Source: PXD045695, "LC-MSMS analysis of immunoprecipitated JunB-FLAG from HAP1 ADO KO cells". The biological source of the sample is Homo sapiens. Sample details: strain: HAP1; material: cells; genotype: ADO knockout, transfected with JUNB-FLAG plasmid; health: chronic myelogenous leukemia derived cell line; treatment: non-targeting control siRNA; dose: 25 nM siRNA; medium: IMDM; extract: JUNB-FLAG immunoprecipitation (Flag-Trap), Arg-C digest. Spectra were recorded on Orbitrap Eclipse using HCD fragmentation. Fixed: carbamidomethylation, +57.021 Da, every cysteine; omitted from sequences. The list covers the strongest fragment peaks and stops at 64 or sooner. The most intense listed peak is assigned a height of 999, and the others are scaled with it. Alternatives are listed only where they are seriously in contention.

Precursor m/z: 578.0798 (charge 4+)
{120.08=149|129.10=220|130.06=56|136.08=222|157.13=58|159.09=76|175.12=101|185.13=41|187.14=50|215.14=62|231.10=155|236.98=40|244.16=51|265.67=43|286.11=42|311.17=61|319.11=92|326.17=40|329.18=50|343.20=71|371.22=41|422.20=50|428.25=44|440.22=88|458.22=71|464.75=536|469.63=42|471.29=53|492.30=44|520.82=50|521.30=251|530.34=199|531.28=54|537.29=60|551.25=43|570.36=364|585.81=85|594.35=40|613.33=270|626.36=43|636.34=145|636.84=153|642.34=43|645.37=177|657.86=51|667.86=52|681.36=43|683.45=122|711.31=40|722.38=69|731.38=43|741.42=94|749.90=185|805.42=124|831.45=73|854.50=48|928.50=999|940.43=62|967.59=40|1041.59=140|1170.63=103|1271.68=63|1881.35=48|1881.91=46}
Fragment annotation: 928.50 = y8 | 464.75 = y8++ | 570.36 = b6 | 521.30 = y9++ | 530.34 = y5 | 749.90 = y14++ | 645.37 = y6 | 231.10 = int. TE | 636.84 = y11++ iso1 | 636.34 = y11++ | 1041.59 = y9 | 805.42 = y15-NH3++ | 683.45 = b7 | 1170.63 = y10 | 175.12 = y1 | 585.81 = y10++ | 159.09 = imm. W | 831.45 = y7 | 343.20 = int. SAIA | 1271.68 = y11 | 215.14 = int. LT | 157.13 = int. AI-CO | 329.18 = int. GGLT | 187.14 = int. LT-CO | 626.36 = b13-NH3++ | 265.67 = y5++ | 185.13 = int. AI
Potential peptides:
  VKSAIAIQGGLTELPWDGGLKR, 0.99
Precursor mass error: -0.1 ppm
Explained intensity: 63%
Cleavages seen: 11 of 21
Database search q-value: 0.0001
Source protein: Glycerol-3-phosphate acyltransferase 3 (GPAT3, Q53EU6)
Protein positions: 387-408
Organism: Homo sapiens
Measured neutral mass: 2308.290 Da